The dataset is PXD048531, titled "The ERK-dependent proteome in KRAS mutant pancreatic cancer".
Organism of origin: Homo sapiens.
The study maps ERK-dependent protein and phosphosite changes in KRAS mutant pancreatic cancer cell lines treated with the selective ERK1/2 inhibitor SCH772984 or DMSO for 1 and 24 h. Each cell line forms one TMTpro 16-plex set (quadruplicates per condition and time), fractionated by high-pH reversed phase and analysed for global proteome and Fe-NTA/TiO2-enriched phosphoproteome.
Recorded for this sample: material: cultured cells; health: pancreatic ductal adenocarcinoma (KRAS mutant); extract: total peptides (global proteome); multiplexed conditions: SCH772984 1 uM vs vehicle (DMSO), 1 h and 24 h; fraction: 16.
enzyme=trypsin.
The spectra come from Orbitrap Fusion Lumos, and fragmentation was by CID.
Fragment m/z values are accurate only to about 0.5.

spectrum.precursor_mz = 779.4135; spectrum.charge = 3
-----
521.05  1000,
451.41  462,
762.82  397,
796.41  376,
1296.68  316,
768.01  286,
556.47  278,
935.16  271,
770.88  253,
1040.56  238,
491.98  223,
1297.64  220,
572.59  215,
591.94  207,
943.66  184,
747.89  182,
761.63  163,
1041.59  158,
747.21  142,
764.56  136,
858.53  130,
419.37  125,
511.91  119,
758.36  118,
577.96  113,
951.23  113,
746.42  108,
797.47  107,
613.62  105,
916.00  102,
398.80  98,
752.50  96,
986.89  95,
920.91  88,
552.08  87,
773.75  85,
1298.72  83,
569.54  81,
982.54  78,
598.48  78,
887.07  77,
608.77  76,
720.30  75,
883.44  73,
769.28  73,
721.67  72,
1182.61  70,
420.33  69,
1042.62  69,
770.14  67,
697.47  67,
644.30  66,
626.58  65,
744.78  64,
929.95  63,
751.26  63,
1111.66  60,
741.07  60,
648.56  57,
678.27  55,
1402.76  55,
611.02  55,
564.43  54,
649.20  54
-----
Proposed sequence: [TMTpro]-NPGFYVEANPM[Oxidation]PTFK[TMTpro] [very strong, 99%]
Modified residues: a TMTpro tag on the N-terminus, oxidation on M11 and a TMTpro tag on K15; Molecular formula: C96[13C]14H164N20[15N]4O29S; Calculated monoisotopic mass: 2335.2168 Da; Bonds covered: 11 of 14; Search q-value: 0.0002; Taxon: Homo sapiens; Measured neutral mass: 2335.219 Da; Order not fixed by the main ion series: P2-F4, P12-T13
What each peak is: y6²⁺ 521.05, y1 451.41, y4 796.41, b9 1296.68, b7²⁺ or b3-NH3 556.47, b11²⁺ 770.88, y6 1040.56, b6²⁺ 491.98, b9 M+1 1297.64, b8²⁺ 591.94, y5 or b14²⁺ 943.66, y6 M+1 1041.59, b1 419.37, y7²⁺ 577.96, y4 M+1 797.47, y8²⁺ 613.62, y4²⁺ 398.80, p-H2O³⁺ 773.75, b6 982.54, y2 598.48, b4 720.30, b5 883.44, b8 1182.61, b10²⁺ 697.47, b7 1111.66, b9²⁺ 649.20